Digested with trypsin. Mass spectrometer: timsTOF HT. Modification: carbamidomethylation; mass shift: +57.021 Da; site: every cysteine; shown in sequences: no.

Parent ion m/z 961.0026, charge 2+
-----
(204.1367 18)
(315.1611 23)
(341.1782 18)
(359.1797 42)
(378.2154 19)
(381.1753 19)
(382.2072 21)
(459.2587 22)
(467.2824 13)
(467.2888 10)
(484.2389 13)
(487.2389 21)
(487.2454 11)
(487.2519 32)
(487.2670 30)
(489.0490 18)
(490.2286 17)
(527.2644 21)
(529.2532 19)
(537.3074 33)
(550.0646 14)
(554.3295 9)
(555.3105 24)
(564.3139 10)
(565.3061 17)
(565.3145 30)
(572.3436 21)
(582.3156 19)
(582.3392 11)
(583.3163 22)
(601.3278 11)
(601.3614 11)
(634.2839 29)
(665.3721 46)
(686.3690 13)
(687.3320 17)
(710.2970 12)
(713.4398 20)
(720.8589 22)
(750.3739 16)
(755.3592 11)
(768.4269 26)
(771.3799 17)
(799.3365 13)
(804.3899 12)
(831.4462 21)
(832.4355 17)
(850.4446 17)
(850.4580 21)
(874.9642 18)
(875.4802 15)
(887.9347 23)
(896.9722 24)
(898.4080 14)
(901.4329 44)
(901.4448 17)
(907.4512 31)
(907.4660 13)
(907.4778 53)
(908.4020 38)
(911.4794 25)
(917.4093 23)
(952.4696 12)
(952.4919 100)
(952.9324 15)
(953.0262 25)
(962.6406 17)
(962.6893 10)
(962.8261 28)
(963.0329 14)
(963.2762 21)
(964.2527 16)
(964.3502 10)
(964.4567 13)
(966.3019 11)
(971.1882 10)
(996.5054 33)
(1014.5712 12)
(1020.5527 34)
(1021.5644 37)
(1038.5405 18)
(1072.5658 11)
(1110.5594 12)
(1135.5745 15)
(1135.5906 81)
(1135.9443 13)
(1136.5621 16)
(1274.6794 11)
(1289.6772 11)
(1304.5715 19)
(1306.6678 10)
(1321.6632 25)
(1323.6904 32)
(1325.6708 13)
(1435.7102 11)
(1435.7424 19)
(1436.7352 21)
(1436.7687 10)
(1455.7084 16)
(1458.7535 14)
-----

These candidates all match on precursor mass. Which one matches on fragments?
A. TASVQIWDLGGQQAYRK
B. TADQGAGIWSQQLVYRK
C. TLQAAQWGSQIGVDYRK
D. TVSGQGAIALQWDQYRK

The answer is A. Ion types: b and y; matched: 13 for A, 4 for B, 3 for C and 3 for D.

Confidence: 99%
Explained peaks: 341.18 -> b(4)-H2O, 459.26 -> a(5), 487.25 -> b(5), 537.31 -> y(4), 582.32 -> b(6)-H2O, 583.32 -> b(6)-NH3, 665.37 -> y(5), 831.45 -> y(14)++, 850.46 -> y(7), 874.96 -> y(15)++, 887.93 -> b(16)++, 901.44 -> b(8), 907.48 -> y(8), 952.49 -> precursor-NH3++, 996.51 -> b(9)-H2O, 1020.55 -> y(9), 1021.56 -> y(9) isotope, 1110.56 -> b(11)-H2O, 1135.59 -> y(10), 1321.66 -> y(11), 1455.71 -> b(14)